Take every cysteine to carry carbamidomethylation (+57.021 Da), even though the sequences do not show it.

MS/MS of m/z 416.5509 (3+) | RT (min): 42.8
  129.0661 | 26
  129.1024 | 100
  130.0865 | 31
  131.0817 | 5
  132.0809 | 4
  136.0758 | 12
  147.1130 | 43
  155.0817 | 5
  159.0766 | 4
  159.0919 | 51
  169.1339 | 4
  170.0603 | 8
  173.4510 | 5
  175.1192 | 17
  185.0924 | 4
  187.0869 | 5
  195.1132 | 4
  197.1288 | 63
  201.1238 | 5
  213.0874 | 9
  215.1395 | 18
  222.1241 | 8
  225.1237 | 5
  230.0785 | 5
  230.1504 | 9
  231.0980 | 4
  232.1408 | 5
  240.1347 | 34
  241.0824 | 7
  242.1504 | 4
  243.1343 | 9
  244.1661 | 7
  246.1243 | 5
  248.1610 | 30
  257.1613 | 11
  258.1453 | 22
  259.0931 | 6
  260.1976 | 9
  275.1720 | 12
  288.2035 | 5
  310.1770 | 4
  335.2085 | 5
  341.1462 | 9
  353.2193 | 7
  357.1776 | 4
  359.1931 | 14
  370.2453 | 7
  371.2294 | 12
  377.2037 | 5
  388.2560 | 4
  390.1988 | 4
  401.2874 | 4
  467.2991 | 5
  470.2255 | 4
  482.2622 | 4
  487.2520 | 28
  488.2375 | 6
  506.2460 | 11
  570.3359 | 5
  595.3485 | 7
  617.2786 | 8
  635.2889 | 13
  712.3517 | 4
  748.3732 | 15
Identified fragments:
147.1130	y1
248.1610	y2
377.2037	y3
506.2460	y4
635.2889	y5
748.3732	y6
243.1343	b2
129.1024	y1-H2O
130.0865	y1-NH3
230.1504	y2-H2O
359.1931	y3-H2O
488.2375	y4-H2O
617.2786	y5-H2O
225.1237	b2-H2O
482.2622	b4-H2O
595.3485	b5-H2O
215.1395	a2
353.2193	int. IEK-H2O
371.2294	int. IEK
Candidate peptides:
#1 EIEKLEEETK 99%
Matched intensity: 43% | Cleavages seen: 7 of 9 | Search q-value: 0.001 | From protein: Isoprenyl transferase (uppS, Q8RE08) | Species: Fusobacterium nucleatum | Measured neutral mass: 1246.631 Da | Residues whose order the peaks leave open: E1-I2, E3-K4

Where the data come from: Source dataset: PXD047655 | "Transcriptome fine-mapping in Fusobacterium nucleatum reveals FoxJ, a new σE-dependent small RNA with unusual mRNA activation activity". The sample comes from Fusobacterium nucleatum subsp. nucleatum ATCC 23726. Sample conditions: strain: ATCC 23726; material: cells; genome: NZ_CP028109.1. Proteins were cut into peptides with trypsin. Instrument: Orbitrap Fusion (fragmentation by HCD).